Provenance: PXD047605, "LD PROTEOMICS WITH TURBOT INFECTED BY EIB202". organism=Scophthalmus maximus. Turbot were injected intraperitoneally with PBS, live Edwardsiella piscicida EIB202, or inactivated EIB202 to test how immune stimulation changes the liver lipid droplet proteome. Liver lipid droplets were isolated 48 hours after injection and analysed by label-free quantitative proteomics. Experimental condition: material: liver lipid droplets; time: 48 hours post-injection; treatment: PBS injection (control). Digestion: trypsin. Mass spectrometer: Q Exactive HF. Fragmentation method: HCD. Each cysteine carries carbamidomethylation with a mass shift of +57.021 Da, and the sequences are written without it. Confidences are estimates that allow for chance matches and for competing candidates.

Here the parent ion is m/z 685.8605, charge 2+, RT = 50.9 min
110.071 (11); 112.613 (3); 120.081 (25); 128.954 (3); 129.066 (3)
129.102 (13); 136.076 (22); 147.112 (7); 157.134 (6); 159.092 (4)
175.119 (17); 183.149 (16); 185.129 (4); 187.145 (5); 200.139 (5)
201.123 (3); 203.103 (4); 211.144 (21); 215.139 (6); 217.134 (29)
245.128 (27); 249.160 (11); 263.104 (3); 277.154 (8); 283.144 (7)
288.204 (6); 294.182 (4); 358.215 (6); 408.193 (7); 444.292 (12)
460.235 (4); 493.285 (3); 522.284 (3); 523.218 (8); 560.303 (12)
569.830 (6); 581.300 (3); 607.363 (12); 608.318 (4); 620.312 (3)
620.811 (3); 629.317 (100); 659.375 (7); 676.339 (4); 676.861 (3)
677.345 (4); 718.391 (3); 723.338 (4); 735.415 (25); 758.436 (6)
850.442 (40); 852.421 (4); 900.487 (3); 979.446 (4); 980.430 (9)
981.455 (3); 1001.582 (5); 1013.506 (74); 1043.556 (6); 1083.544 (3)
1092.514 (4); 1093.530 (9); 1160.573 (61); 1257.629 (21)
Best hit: IPFYDQYGVIR
Estimated confidence: high, 99%
Not ruled out: nothing close
Observed mass: 1369.706 Da; Order taken from the database: Q6-Y7, G8-V9
Fragment annotation:
- 175.119: y1
- 288.204: y2
- 444.292: y4
- 735.415: y6
- 850.442: y7
- 1013.506: y8
- 1160.573: y9
- 1257.629: y10
- 629.317: y10^2+
- 211.144: b2
- 358.215: b3
- 718.391: y6-17
- 620.312: y10-18^2+
- 183.149: a2
- 676.861: precursor-18^2+
- 677.345: precursor-17^2+
- 217.134: int. PF-28
- 245.128: int. PF
- 408.193: int. PFY
- 523.218: int. PFYD
- 120.081: imm. F
- 136.076: imm. Y
- 620.811: y10-18^2+ 13C